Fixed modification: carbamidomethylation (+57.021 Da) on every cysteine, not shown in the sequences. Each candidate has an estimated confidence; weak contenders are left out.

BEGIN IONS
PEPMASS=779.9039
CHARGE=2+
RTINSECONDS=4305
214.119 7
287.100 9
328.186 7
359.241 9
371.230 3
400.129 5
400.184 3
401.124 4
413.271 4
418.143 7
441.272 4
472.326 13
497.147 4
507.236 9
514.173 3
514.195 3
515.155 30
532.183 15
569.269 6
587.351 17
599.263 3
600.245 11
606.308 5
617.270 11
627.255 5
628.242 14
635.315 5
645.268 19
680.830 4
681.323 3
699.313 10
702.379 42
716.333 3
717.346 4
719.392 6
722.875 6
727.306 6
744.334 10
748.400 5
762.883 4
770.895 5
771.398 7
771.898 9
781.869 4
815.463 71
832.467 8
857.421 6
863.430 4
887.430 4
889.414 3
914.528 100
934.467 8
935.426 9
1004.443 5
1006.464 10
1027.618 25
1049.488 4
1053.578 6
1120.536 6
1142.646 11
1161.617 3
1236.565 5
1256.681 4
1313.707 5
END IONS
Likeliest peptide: GGMGNDIVIDDIALR
P(correct): 99%
Mods: none; Matched intensity: 72%; Bonds covered: 11 of 14; Cleavage: one end was not made by the enzyme; Order taken from the database: A13-R15
Peaks accounted for: 914.528 [y8], 815.463 [y7], 702.379 [y6], 515.155 [b6-NH3], 1027.618 [y9], 645.268 [b7], 587.351 [y5], 532.183 [b6], 628.242 [b7-NH3], 472.326 [y4], 1142.646 [y10], 617.270 [a7], 744.334 [b8], 771.898 [parent-H2O^2 iso2], 359.241 [y3], 287.100 [int(GND)], 418.143 [int(MGND)], 771.398 [parent-H2O^2 iso1], 328.186 [int(DIV)], 727.306 [b8-NH3], 722.875 [y13^2], 857.421 [b9], 770.895 [parent-H2O^2], 400.129 [b5-NH3], 627.255 [b7-H2O], 1313.707 [y12], 1256.681 [y11], 441.272 [int(DIVI)], 400.184 [int(GNDI)], 514.173 [b6-H2O]

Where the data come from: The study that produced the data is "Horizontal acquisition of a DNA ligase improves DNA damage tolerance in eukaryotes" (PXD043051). Sample origin: Adineta vaga. The sample: material: whole animal soluble protein extract. Digest: trypsin. For these measurements the instrument was timsTOF Pro.